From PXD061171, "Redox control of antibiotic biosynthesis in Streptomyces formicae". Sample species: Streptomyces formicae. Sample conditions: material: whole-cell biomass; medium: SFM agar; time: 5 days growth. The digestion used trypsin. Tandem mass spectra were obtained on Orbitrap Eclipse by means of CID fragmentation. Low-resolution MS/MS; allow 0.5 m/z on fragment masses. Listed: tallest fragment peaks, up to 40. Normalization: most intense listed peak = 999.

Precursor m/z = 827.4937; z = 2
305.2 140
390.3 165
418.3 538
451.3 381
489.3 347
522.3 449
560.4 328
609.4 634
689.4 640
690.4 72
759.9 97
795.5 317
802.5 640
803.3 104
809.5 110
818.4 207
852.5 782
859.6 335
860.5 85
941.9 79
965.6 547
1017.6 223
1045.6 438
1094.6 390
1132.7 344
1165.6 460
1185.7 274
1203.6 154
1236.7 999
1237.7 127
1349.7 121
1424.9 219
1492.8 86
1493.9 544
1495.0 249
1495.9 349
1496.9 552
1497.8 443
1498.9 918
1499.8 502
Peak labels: [(1236.7, "y9"), (852.5, "y5"), (802.5, "b5"), (689.4, "b4"), (609.4, "y3"), (965.6, "y6"), (418.3, "b1"), (1165.6, "y8"), (522.3, "y2"), (1045.6, "b7"), (1094.6, "y7"), (451.3, "y1"), (489.3, "b2"), (1132.7, "b8"), (859.6, "b6"), (560.4, "b3"), (795.5, "y4"), (1185.7, "b9-H2O"), (1017.6, "a7"), (818.4, "precursor-H2O²⁺"), (390.3, "a1"), (1203.6, "b9"), (1237.7, "y9 M+1"), (860.5, "b6 M+1"), (690.4, "b4 M+1")]
Peptide: (+304.21)-IAAELGWSAK(+304.21)
Confidence: very strong, 99%
Molecular formula: C64[13C]14H126N14[15N]4O20; Theoretical neutral mass: 1652.9747 Da; Matched intensity: 69%; Bond coverage: 9 of 9; Organism: Streptomyces formicae; Precursor neutral mass: 1652.973 Da